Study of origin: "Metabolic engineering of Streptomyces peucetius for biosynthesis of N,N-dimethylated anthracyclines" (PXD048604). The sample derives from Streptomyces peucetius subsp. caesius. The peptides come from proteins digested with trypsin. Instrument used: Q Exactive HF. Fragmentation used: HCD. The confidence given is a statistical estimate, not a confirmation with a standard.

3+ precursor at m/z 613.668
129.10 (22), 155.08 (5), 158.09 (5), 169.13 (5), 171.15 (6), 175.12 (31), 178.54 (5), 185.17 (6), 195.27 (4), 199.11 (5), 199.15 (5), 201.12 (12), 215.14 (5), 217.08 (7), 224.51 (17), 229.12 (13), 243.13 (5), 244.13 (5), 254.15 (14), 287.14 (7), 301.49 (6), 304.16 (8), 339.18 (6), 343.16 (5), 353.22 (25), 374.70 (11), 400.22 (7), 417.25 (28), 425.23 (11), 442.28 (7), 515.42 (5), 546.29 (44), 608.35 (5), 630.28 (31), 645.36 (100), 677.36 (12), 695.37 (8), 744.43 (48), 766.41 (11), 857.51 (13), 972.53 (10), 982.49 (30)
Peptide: (cam)-VPVPTGSATDLVVELER (confidence 0.70) or anything else (confidence 0.30)
Precursor neutral mass: 1837.982 Da
Peak identities:
175.12  y1
304.16  y2
417.25  y3
546.29  y4
645.36  y5
744.43  y6
857.51  y7
972.53  y8
254.15  b2
353.22  b3
695.37  b7
766.41  b8
982.49  b10
158.09  y1-NH3
287.14  y2-NH3
400.22  y3-NH3
677.36  b7-H2O
129.10  a1
171.15  int. VV-CO
199.11  int. PT
199.15  int. VV
201.12  int. DL-CO
215.14  int. EL-CO
217.08  int. TD
229.12  int. DL
243.13  int. EL
343.16  int. PTGS